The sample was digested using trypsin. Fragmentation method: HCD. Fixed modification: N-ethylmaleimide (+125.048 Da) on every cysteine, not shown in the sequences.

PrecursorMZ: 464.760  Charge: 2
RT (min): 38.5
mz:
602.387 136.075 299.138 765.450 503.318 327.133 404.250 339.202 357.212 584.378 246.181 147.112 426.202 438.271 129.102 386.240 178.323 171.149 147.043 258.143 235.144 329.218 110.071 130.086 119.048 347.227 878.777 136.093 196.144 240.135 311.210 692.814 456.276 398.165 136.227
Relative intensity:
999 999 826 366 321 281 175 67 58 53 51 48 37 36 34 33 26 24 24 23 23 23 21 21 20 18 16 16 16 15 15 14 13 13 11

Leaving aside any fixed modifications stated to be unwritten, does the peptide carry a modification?
Nope.

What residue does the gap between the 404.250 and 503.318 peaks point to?
The residue mass of valine (V) is 99.068, which matches the gap of 99.068.

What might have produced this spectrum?
1. YYVVGTVK	0.99

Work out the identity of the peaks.
y6+ 602.39
imm Y 136.08
a2+ 299.14
y7+ 765.45
y5+ 503.32
b2+ 327.13
y4+ 404.25
int(VVGT) 357.21
y6-H2O+ 584.38
y2+ 246.18
y1+ 147.11
b3+ 426.20
y1-H2O+ 129.10
y4-H2O+ 386.24
int(VGT) 258.14
y3-H2O+ 329.22
y1-NH3+ 130.09
y3+ 347.23
int(VGT-H2O) 240.14

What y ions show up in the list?
y1, y2, y3, y4, y5, y6 and y7.